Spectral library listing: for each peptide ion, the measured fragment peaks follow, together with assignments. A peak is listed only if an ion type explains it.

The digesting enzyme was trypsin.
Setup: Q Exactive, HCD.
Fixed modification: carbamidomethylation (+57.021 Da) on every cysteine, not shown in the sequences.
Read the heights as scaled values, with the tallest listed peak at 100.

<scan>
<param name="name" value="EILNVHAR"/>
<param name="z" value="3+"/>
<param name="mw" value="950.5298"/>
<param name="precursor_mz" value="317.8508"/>
<data>
  <ion mz="72.0816" intensity="27" ann="V immonium"/>
  <ion mz="84.0452" intensity="7" ann="E-H2O immonium"/>
  <ion mz="86.0972" intensity="100" ann="L/I immonium"/>
  <ion mz="87.0560" intensity="2" ann="N immonium"/>
  <ion mz="110.0718" intensity="10" ann="H immonium"/>
  <ion mz="112.0874" intensity="3" ann="R-NH3 immonium"/>
  <ion mz="158.0928" intensity="3" ann="y1-NH3"/>
  <ion mz="175.1192" intensity="20" ann="y1"/>
  <ion mz="192.1116" intensity="2" ann="y3²⁺"/>
  <ion mz="225.1233" intensity="3" ann="b2-H2O"/>
  <ion mz="246.1563" intensity="6" ann="y2"/>
  <ion mz="298.6671" intensity="4" ann="y5²⁺"/>
  <ion mz="346.6964" intensity="2" ann="y6-NH3²⁺"/>
  <ion mz="355.2097" intensity="5" ann="y6²⁺"/>
  <ion mz="383.2149" intensity="7" ann="y3"/>
  <ion mz="482.2846" intensity="3" ann="y4"/>
  <ion mz="596.3282" intensity="2" ann="y5"/>
</data>
</scan>
Confidence in the match: 0.99

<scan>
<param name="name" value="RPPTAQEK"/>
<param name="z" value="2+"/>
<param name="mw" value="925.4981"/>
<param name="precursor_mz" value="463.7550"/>
<data>
  <ion mz="70.0659" intensity="15" ann="P immonium"/>
  <ion mz="84.0452" intensity="18" ann="E-H2O immonium"/>
  <ion mz="84.0814" intensity="52" ann="K-NH3 immonium"/>
  <ion mz="101.0713" intensity="11" ann="Q immonium"/>
  <ion mz="101.1077" intensity="3" ann="K immonium"/>
  <ion mz="102.0555" intensity="34" ann="E immonium"/>
  <ion mz="112.0873" intensity="11" ann="R-NH3 immonium"/>
  <ion mz="129.1025" intensity="73" ann="y1-H2O"/>
  <ion mz="130.0865" intensity="47" ann="y1-NH3"/>
  <ion mz="147.1128" intensity="100" ann="y1"/>
  <ion mz="253.1476" intensity="4" ann="b5-H2O²⁺"/>
  <ion mz="254.1616" intensity="16" ann="b2"/>
  <ion mz="258.1450" intensity="44" ann="y2-H2O"/>
  <ion mz="276.1546" intensity="34" ann="y2"/>
  <ion mz="326.1831" intensity="14" ann="b6²⁺"/>
  <ion mz="385.7071" intensity="6" ann="y7²⁺"/>
  <ion mz="387.1875" intensity="4" ann="y3-NH3"/>
  <ion mz="390.7056" intensity="5" ann="b7²⁺"/>
  <ion mz="452.2626" intensity="13" ann="b4"/>
  <ion mz="454.7526" intensity="35" ann="precursor-H2O²⁺"/>
  <ion mz="455.2445" intensity="63" ann="precursor-NH3²⁺"/>
  <ion mz="495.3076" intensity="5" ann="a5"/>
  <ion mz="523.2986" intensity="45" ann="b5"/>
  <ion mz="623.3655" intensity="4" ann="a6"/>
  <ion mz="634.3314" intensity="4" ann="b6-NH3"/>
  <ion mz="651.3576" intensity="84" ann="b6"/>
  <ion mz="673.3521" intensity="6" ann="y6"/>
  <ion mz="752.4044" intensity="28" ann="a7"/>
  <ion mz="763.3704" intensity="5" ann="b7-NH3"/>
  <ion mz="770.4059" intensity="36" ann="y7"/>
  <ion mz="780.4009" intensity="65" ann="b7"/>
</data>
</scan>
Confidence in the match: 0.99